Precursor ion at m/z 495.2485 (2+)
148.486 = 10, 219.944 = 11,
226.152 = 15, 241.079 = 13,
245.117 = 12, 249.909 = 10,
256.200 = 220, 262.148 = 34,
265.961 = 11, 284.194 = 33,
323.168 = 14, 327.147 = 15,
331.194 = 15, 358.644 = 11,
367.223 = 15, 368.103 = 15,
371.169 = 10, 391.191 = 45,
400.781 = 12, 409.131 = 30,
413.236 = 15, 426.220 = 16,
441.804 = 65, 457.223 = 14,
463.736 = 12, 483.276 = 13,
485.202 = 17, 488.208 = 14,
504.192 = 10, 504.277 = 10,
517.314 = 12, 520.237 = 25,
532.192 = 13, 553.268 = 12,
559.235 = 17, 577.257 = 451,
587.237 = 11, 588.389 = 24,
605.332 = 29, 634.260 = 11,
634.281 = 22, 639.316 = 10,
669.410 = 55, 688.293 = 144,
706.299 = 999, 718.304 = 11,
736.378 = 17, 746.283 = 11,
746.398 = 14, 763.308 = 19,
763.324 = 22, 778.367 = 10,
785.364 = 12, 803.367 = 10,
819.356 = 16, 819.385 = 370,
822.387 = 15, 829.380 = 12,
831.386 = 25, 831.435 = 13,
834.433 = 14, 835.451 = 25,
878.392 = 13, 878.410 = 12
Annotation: y2 +SR 262.148 | y3 +E 391.191 | y4 +E 520.237 | y5 +G 577.257 | y6 +E 706.299 | y7 +L 819.385 | b2 +(cam)-LL 284.194 | b3 +E 413.236 | y6-18 688.293 | a2 256.200
Call: (cam)-LLEGEESR
Confidence: 85%
Elemental formula: C40H68N12O17 | Monoisotopic mass: 988.4825 Da | Intensity explained: 73% | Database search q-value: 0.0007 | Observed mass: 988.482 Da | Residues whose order the peaks leave open: S7-R8

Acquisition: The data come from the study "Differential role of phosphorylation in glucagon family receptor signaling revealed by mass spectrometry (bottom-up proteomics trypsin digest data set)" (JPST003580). The sample originates from Homo sapiens. Conditions of this sample: strain: FreeStyle 293-F; material: cells; treatment: biotinylated GCGR agonist; dose: 1 µM; time: 10 min. The proteins underwent trypsin digestion.